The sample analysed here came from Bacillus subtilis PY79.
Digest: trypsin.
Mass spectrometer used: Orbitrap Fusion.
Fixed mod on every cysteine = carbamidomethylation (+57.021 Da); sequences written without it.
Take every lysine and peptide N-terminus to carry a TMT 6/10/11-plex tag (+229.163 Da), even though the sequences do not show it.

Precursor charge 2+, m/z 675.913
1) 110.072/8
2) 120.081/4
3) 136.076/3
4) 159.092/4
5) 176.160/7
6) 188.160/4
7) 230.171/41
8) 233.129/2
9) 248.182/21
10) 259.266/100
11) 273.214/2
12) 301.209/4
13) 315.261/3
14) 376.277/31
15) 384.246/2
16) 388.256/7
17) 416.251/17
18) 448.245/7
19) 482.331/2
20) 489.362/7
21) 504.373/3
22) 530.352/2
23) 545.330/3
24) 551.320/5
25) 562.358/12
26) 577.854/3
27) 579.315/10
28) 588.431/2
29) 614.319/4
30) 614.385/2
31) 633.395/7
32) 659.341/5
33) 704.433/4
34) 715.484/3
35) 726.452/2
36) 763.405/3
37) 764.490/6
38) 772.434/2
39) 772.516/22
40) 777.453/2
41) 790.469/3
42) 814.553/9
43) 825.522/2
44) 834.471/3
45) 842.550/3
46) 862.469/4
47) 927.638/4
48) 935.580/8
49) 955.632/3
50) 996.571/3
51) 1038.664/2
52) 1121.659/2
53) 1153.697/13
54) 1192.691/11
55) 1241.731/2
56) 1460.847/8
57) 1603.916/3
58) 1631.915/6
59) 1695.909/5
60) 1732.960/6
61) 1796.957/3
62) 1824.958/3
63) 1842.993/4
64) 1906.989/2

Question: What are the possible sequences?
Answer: WYPSVIK
Posterior probability: 95%

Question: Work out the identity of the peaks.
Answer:
| m/z | ion |
|---|---|
| 136.076 | Y immonium |
| 159.092 | W immonium |
| 230.171 | whole tag |
| 376.277 | y1 |
| 388.256 | a1 |
| 416.251 | b1 |
| 489.362 | y2 |
| 551.320 | a2 |
| 579.315 | b2 |
| 588.431 | y3 |
| 763.405 | b4 |
| 772.516 | y5 |
| 834.471 | a5 |
| 862.469 | b5 |
| 935.580 | y6 |

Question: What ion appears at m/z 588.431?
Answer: m/z 588.431 is identified as y3, representing the last 3 residues (VIK), charge 1+.

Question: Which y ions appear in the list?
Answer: y1, y2, y3, y5 and y6.

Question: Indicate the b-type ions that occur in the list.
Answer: b1, b2, b4 and b5.

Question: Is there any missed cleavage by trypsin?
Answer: The peptide contains none.